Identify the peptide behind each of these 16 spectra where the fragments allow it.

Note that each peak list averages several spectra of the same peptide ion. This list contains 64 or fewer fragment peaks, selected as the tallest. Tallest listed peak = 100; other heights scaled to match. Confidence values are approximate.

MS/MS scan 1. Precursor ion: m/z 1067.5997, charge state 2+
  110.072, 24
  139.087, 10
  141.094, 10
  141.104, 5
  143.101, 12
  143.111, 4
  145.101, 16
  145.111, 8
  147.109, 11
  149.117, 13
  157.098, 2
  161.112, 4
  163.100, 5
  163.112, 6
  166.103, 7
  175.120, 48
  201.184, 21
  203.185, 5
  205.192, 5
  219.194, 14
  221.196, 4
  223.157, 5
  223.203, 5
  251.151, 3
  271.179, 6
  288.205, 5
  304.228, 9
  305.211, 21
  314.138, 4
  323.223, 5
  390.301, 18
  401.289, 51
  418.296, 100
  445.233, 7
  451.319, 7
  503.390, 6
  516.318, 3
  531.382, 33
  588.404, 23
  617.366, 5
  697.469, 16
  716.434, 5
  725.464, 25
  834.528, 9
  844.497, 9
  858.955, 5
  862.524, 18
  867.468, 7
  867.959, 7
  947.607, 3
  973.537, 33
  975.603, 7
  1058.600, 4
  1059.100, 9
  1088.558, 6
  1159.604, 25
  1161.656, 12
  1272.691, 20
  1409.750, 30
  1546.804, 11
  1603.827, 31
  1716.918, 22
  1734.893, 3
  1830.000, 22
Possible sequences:
- [iTRAQ8plex]-LIGHHIADEQVTDILR [almost certain, 99%]
Explained peaks: immonium H 110.07 | y1 175.12 | internal-HI-CO 223.16 | internal-HI 251.15 | y2-NH3 271.18 | y2 288.21 | cleaved tag 305.21 | a1 390.30 | y3 401.29 | b1 418.30 | internal-IGHH 445.23 | a2 503.39 | y4 516.32 | b2 531.38 | b3 588.40 | y5 617.37 | a4 697.47 | y6 716.43 | b4 725.46 | a5 834.53 | y7 844.50 | y15^2+ 858.96 | b5 862.52 | b13^2+ 867.47 | b13^2+ 13C 867.96 | a6 947.61 | y8 973.54 | b6 975.60 | p-H2O^2+ 1058.60 | p-NH3^2+ 1059.10 | y9 1088.56 | y10 1159.60 | b8 1161.66 | y11 1272.69 | y12 1409.75 | y13 1546.80 | y14 1603.83 | y15 1716.92 | b14-NH3 1830.00

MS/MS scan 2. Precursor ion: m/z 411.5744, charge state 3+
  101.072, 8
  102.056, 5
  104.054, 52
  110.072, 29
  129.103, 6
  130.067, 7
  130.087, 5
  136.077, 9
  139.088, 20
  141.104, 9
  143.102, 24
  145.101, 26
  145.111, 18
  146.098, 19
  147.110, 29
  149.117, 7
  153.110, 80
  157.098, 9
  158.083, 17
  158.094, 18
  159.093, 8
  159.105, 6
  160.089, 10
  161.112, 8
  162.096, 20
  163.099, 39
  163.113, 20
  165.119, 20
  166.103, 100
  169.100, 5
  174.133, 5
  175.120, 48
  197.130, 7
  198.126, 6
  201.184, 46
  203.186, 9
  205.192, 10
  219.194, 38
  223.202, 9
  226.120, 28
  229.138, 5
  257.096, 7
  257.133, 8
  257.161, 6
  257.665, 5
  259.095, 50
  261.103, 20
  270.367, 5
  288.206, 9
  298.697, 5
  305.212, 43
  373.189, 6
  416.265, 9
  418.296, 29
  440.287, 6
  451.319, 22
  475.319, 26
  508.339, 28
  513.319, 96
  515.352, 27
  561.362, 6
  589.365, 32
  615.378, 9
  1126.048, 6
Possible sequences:
- [iTRAQ8plex]-LGNMPQIR [almost certain, 99%]
Explained peaks: immonium Q 101.07 | immonium M 104.05 | y1-NH3 158.09 | y1 175.12 | y4^2+ 257.16 | y2 288.21 | cleaved tag 305.21 | y3 416.27 | b1 418.30 | b2 475.32 | y4 513.32 | b3 589.37

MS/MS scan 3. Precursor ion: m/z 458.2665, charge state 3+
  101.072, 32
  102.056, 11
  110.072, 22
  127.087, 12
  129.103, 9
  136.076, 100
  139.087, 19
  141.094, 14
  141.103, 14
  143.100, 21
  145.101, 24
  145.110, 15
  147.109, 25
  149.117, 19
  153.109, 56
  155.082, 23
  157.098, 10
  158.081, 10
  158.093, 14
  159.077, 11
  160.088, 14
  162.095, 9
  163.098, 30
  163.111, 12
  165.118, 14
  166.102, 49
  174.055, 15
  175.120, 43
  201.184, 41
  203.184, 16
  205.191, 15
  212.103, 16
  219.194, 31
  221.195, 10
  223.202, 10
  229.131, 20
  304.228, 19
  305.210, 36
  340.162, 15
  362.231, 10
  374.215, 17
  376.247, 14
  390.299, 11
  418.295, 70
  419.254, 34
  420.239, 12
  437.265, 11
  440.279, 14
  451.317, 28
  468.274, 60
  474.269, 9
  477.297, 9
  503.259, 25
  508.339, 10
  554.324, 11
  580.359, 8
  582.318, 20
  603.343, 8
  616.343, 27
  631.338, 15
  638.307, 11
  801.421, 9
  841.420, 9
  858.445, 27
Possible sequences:
- [iTRAQ8plex]-LPGGQLEQAR [almost certain, 99%]
Explained peaks: immonium Q 101.07 | immonium E 102.06 | y1-NH3 158.09 | y1 175.12 | internal-PGG 212.10 | y2-NH3 229.13 | cleaved tag 305.21 | internal-PGGQ 340.16 | y3 374.22 | a1 390.30 | b1 418.30 | y4 503.26 | y5 616.34 | y7 801.42 | y8-NH3 841.42 | y8 858.45

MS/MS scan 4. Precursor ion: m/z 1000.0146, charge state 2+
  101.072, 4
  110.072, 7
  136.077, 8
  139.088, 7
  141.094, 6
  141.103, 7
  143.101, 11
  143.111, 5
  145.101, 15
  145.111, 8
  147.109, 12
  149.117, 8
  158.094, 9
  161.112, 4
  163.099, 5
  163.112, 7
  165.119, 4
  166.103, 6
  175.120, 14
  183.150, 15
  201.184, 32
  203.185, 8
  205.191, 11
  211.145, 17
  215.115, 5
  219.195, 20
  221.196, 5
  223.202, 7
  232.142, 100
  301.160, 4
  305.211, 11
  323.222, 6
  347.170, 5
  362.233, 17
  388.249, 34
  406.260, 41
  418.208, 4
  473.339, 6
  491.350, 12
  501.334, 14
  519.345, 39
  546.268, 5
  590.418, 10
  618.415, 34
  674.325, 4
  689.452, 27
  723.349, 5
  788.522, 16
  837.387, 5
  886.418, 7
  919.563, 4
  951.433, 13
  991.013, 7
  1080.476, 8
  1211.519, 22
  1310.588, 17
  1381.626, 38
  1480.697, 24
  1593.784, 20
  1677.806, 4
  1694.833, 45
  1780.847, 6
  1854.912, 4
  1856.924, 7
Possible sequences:
- [iTRAQ8plex]-TLVAVMENYQQADGR [almost certain, 99%]
Explained peaks: immonium Q 101.07 | immonium Y 136.08 | y1-NH3 158.09 | y1 175.12 | y2-NH3 215.12 | y2 232.14 | cleaved tag 305.21 | y3 347.17 | b1 406.26 | y4 418.21 | a2 491.35 | b2-H2O 501.33 | b2 519.35 | y5 546.27 | a3 590.42 | b3 618.42 | y6 674.33 | b4 689.45 | b5 788.52 | y7 837.39 | b6 919.56 | y8 951.43 | p-H2O^2+ 991.01 | y9 1080.48 | y10 1211.52 | y11 1310.59 | y12 1381.63 | y13 1480.70 | y14 1593.78

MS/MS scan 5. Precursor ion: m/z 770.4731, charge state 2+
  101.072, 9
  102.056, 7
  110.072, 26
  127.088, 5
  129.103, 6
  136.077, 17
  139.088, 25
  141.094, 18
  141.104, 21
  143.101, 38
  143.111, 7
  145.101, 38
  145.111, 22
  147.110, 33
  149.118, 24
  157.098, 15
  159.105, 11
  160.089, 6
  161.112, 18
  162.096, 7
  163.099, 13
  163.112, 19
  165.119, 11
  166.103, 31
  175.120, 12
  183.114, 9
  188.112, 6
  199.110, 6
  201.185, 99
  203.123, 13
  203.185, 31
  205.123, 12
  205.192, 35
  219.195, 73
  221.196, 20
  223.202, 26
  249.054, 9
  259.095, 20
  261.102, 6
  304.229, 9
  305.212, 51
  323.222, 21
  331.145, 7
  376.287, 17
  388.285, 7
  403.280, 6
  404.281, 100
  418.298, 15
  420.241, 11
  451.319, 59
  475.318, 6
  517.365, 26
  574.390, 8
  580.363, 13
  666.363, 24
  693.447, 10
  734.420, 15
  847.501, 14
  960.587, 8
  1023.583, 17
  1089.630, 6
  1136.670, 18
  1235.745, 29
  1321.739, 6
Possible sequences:
- [iTRAQ8plex]-VIGC[Carbamidomethyl]LLEK[iTRAQ8plex] [almost certain, 99%]
Explained peaks: immonium E 102.06 | cleaved tag 305.21 | internal-IGC[Carbamidomethyl] 331.15 | a1 376.29 | b1 404.28 | y1 451.32 | b2 517.37 | b3 574.39 | y2 580.36 | y3 693.45 | b4 734.42 | b5 847.50 | b6 960.59 | y6 1023.58 | b7 1089.63 | y7 1136.67

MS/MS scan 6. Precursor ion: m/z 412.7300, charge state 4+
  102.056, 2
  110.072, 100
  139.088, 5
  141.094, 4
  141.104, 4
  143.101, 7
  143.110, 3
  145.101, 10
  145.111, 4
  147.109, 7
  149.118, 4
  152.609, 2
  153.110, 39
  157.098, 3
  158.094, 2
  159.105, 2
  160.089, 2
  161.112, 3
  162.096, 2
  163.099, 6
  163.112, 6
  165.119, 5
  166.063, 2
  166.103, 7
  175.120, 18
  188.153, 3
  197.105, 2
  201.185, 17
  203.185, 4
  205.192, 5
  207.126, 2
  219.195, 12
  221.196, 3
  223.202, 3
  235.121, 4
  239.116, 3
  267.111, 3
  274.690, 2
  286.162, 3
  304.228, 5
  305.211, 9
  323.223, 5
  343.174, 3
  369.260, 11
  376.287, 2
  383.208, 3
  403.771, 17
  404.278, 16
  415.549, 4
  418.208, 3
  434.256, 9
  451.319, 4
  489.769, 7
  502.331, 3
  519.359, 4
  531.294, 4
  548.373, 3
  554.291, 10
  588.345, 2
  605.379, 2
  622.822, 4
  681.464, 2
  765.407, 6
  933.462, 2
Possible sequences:
- [iTRAQ8plex]-VHEGRPHIQDR [almost certain, 99%]
Explained peaks: immonium E 102.06 | immonium H 110.07 | y1-NH3 158.09 | y1 175.12 | cleaved tag 305.21 | internal-EGR 343.17 | a1 376.29 | y6^2+ 383.21 | y10^3+ 415.55 | y3 418.21 | y8^2+ 489.77 | y4 531.29 | y9^2+ 554.29 | y10^2+ 622.82 | y6 765.41

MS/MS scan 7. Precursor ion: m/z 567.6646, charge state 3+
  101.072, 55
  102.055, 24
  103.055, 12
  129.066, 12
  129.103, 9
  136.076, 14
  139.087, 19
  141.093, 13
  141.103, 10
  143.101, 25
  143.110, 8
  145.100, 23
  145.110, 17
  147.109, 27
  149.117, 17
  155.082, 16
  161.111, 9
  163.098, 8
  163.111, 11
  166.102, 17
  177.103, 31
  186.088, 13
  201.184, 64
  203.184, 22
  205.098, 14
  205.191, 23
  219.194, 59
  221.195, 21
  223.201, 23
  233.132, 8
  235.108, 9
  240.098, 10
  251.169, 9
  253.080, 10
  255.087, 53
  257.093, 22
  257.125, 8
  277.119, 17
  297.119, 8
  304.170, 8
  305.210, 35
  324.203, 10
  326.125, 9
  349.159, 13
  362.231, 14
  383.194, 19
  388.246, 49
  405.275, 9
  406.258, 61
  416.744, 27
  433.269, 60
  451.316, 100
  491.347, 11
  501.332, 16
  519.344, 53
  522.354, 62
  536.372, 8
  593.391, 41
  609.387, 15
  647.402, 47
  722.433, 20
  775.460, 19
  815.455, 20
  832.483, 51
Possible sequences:
- [iTRAQ8plex]-TIQQGFEAAK[iTRAQ8plex] [almost certain, 99%]
Explained peaks: immonium Q 101.07 | immonium E 102.06 | cleaved tag 305.21 | b1 406.26 | y1 451.32 | a2 491.35 | b2-H2O 501.33 | b2 519.34 | y2 522.35 | y3 593.39 | b3 647.40 | y4 722.43 | b4 775.46 | b5-NH3 815.46 | b5 832.48

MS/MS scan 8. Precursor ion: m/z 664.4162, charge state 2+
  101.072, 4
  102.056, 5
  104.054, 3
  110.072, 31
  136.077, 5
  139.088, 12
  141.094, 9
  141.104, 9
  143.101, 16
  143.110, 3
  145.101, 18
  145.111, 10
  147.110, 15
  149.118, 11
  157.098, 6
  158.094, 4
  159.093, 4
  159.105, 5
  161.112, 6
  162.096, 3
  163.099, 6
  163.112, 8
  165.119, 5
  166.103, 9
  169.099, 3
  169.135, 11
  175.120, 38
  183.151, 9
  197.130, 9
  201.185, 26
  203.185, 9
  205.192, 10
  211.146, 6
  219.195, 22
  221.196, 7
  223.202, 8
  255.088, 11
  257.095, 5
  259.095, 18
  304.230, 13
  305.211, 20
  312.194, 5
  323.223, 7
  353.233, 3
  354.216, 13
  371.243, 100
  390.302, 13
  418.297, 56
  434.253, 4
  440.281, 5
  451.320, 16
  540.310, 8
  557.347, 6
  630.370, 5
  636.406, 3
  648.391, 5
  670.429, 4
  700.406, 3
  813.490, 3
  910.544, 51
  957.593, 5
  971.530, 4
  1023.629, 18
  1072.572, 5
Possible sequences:
- [iTRAQ8plex]-LPLTLDPVR [almost certain, 99%]
Explained peaks: y1-NH3 158.09 | y1 175.12 | cleaved tag 305.21 | internal-PLT 312.19 | y3-H2O 353.23 | y3-NH3 354.22 | y3 371.24 | a1 390.30 | b1 418.30 | internal-PLTLD 540.31 | y6 700.41 | y7 813.49 | y8 910.54 | b6 957.59

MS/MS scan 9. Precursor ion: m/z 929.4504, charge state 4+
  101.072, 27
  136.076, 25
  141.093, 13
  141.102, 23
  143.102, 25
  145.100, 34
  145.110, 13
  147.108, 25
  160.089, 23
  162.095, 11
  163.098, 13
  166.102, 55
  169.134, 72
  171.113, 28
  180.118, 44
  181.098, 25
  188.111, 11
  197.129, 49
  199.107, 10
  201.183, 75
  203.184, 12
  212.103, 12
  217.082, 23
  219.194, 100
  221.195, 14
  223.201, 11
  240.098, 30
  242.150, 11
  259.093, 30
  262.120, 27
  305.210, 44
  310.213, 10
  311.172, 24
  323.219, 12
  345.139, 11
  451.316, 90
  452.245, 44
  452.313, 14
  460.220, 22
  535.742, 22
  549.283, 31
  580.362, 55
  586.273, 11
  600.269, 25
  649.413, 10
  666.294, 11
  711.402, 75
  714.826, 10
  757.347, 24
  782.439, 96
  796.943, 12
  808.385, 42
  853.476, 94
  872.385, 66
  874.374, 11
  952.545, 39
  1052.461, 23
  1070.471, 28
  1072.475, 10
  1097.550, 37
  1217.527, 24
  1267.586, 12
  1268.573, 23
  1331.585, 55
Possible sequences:
- [iTRAQ8plex]-M[Oxidation]GTM[Oxidation]DPTFNPVITDDSAAFSEQAVAAMEK[iTRAQ8plex] [highly likely, 90%]
Explained peaks: immonium Q 101.07 | internal-AVA 242.15 | cleaved tag 305.21 | internal-PVI 310.21 | internal-NPV 311.17 | internal-SEQ 345.14 | y1 451.32 | b1 452.25 | y1 13C 452.31 | internal-PTFN 460.22 | y2 580.36 | y3 711.40 | b4 757.35 | y4 782.44 | b5-CH4SO 808.39 | y5 853.48 | b5 872.39 | y6 952.55 | b7-H2O 1052.46 | b7 1070.47 | b8 1217.53 | b9-CH4SO 1267.59 | b9 1331.59

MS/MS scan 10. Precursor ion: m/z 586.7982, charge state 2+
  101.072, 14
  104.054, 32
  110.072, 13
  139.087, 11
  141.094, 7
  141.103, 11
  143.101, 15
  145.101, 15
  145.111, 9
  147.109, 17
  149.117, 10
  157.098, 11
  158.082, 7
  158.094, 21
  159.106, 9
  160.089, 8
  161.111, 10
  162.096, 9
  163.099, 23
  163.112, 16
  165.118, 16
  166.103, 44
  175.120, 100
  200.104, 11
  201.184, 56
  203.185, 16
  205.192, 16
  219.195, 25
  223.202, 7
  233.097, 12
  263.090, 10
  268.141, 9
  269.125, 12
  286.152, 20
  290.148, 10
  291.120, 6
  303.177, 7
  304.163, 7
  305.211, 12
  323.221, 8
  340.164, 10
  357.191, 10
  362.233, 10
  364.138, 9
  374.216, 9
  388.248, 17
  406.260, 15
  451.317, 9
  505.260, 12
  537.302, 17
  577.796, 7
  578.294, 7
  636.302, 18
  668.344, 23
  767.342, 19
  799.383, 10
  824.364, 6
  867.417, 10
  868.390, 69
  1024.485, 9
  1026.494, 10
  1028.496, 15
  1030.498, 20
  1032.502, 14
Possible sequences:
- [iTRAQ8plex]-TMMMAQR [almost certain, 99%]
Explained peaks: immonium Q 101.07 | immonium M 104.05 | y1-NH3 158.09 | y1 175.12 | y2-NH3 286.15 | y2 303.18 | cleaved tag 305.21 | y3-NH3 357.19 | y3 374.22 | b1 406.26 | y4 505.26 | b2 537.30 | p-H2O^2+ 577.80 | p-NH3^2+ 578.29 | y5 636.30 | b3 668.34 | y6 767.34 | b4 799.38

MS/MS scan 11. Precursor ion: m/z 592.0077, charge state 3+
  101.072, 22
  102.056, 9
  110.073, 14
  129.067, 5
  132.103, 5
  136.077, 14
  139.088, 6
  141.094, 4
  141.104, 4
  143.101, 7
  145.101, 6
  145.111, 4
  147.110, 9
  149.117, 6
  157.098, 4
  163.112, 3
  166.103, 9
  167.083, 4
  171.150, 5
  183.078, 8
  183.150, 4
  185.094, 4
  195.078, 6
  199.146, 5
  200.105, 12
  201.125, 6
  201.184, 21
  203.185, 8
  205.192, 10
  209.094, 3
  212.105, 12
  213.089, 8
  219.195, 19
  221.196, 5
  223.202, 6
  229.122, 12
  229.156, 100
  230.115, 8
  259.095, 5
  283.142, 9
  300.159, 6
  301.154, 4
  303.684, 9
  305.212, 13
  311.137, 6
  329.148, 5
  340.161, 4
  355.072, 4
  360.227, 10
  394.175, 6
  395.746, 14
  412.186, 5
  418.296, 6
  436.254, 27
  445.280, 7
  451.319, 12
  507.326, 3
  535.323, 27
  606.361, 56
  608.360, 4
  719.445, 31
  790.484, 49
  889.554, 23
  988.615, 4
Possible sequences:
- [iTRAQ8plex]-MVALAVVEAQTQPL [almost certain, 99%]
Explained peaks: immonium Q 101.07 | immonium E 102.06 | y1 132.10 | internal-VV-CO 171.15 | internal-VV 199.15 | internal-AQ 200.11 | internal-VE-CO 201.13 | internal-QT-H2O 212.11 | internal-VE 229.12 | y2 229.16 | internal-QT 230.12 | internal-AQT-H2O 283.14 | internal-VEA 300.16 | internal-AQT 301.15 | cleaved tag 305.21 | internal-EAQ-H2O 311.14 | internal-EAQ 329.15 | b1 436.25 | a2 507.33 | b2 535.32 | b3 606.36 | b4 719.45 | b5 790.48 | b6 889.55 | b7 988.62

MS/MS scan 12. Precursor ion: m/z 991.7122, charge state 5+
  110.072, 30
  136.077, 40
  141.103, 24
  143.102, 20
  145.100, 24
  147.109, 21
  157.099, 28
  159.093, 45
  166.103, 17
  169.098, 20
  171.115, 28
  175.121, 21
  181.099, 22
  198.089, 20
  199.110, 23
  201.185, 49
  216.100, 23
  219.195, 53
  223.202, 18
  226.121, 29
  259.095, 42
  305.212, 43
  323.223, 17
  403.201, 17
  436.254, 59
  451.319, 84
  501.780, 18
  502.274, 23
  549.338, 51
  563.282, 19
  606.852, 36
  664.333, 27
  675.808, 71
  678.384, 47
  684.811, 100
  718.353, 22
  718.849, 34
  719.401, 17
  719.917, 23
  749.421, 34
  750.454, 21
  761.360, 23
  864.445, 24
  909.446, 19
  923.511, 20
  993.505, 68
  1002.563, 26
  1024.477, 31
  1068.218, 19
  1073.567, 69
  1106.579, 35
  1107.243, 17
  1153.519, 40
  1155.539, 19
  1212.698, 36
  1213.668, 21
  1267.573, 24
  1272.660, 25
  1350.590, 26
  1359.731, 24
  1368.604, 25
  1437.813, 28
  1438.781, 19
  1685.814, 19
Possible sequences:
- [iTRAQ8plex]-NLEVPVDDHERIEK[iTRAQ8plex]VQEYVANYINADWIESLTATSER [about even, 60%]
- none of these [about even, 40%]
Explained peaks: immonium H 110.07 | immonium Y 136.08 | immonium W 159.09 | y1 175.12 | cleaved tag 305.21 | y5 563.28 | y6 664.33 | b10-NH3^2+ 718.35 | b10-NH3^2+ 13C 718.85 | y8 864.45 | y9 993.51 | y10 1106.58

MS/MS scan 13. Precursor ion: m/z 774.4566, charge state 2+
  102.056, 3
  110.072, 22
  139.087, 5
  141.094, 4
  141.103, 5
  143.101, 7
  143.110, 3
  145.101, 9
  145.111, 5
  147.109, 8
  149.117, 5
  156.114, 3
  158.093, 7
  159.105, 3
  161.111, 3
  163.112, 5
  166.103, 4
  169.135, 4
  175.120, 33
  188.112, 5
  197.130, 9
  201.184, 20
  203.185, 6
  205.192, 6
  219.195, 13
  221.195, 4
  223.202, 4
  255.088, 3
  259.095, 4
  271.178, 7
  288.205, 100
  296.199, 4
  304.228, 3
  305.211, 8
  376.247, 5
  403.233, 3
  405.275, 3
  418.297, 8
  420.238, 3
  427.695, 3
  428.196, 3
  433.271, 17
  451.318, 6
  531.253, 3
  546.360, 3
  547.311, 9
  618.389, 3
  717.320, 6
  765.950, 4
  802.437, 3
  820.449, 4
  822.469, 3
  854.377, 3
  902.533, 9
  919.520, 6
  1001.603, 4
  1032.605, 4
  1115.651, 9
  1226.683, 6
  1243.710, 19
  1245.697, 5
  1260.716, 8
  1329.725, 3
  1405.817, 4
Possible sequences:
- [iTRAQ8plex]-QNVSSVIIDLR [almost certain, 99%]
Explained peaks: y1-NH3 158.09 | y1 175.12 | y2-NH3 271.18 | y2 288.21 | cleaved tag 305.21 | y3 403.23 | a1 405.28 | b1 433.27 | b2 547.31 | a3 618.39 | p-NH3^2+ 765.95 | b5-H2O 802.44 | b5 820.45 | y8 902.53 | b6 919.52 | y9 1001.60 | b7 1032.61 | y10 1115.65 | b9 1260.72

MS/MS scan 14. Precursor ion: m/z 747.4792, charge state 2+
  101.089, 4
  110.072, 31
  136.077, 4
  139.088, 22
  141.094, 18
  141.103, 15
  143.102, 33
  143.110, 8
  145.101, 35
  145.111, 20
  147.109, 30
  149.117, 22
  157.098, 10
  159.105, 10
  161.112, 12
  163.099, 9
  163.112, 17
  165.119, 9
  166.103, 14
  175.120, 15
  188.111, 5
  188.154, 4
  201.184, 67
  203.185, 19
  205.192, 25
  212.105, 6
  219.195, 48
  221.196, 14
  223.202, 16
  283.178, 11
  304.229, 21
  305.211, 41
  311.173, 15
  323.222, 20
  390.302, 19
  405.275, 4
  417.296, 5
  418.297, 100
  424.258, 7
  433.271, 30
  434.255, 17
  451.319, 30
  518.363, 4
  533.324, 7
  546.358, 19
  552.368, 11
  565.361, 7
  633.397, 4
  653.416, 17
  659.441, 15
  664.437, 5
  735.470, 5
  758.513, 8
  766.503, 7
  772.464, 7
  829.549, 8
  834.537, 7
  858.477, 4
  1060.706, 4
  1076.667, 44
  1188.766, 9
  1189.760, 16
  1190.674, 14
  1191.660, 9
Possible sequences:
- [iTRAQ8plex]-LPGGVITTK[iTRAQ8plex] [almost certain, 99%]
Explained peaks: internal-PGG 212.11 | cleaved tag 305.21 | internal-PGGV 311.17 | a1 390.30 | b1 418.30 | internal-PGGVI 424.26 | y1 451.32 | y2 552.37 | y3 653.42 | y4 766.50 | y8 1076.67

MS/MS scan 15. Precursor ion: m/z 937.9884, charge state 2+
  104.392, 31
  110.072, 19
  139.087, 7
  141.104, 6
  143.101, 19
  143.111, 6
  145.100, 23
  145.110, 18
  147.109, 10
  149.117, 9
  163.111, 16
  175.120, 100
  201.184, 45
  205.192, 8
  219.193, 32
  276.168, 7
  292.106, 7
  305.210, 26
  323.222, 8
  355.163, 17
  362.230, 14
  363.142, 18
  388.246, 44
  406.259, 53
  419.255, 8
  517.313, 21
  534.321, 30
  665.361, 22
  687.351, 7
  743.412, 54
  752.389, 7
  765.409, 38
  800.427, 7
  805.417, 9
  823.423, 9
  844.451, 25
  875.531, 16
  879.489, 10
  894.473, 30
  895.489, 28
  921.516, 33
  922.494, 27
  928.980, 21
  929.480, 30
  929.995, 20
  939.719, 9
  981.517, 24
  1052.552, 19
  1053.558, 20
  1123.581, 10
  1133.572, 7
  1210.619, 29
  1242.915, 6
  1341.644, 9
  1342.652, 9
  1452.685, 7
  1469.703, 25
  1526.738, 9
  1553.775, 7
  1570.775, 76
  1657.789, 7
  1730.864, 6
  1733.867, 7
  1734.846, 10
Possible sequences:
- [iTRAQ8plex]-TQMSAAHTPEQITR [almost certain, 99%]
Explained peaks: immonium H 110.07 | y1 175.12 | y2 276.17 | cleaved tag 305.21 | internal-PEQ 355.16 | b1 406.26 | y4 517.31 | b2 534.32 | b3 665.36 | y6 743.41 | b4 752.39 | b12^2+ 800.43 | b5-H2O 805.42 | b5 823.42 | y7 844.45 | b6 894.47 | b6 13C 895.49 | p-H2O^2+ 928.98 | p-NH3^2+ 929.48 | p-NH3^2+ 13C 930.00 | y8 981.52 | y9 1052.55 | y9 13C 1053.56 | y10 1123.58 | y11 1210.62 | y12 1341.64 | y12 13C 1342.65 | y13-NH3 1452.69 | y13 1469.70

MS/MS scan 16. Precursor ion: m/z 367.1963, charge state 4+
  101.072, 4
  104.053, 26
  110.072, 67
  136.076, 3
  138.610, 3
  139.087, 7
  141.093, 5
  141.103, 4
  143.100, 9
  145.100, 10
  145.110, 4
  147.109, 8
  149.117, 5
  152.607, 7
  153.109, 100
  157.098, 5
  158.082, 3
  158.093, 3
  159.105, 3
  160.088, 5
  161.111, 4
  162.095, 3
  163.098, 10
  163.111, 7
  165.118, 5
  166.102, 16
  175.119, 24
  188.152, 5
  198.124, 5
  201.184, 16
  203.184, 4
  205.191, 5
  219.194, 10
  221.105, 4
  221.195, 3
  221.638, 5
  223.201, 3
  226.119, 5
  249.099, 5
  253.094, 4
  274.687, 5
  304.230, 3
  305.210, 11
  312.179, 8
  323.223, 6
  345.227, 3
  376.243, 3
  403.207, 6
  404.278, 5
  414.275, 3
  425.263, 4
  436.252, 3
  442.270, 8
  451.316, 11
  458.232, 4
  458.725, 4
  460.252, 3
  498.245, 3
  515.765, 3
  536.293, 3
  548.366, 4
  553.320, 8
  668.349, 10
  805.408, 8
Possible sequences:
- [iTRAQ8plex]-MPQHDQLHR [almost certain, 99%]
Explained peaks: immonium Q 101.07 | immonium M 104.05 | immonium H 110.07 | y1-NH3 158.09 | y1 175.12 | cleaved tag 305.21 | y2 312.18 | y6^2+ 403.21 | y3 425.26 | b1 436.25 | y7-H2O^2+ 458.23 | y7-NH3^2+ 458.73 | y8^2+ 515.77 | y4-NH3 536.29 | y4 553.32 | y5 668.35 | y6 805.41

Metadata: Organism of origin: Escherichia coli. The technique used to fragment the peptides was HCD.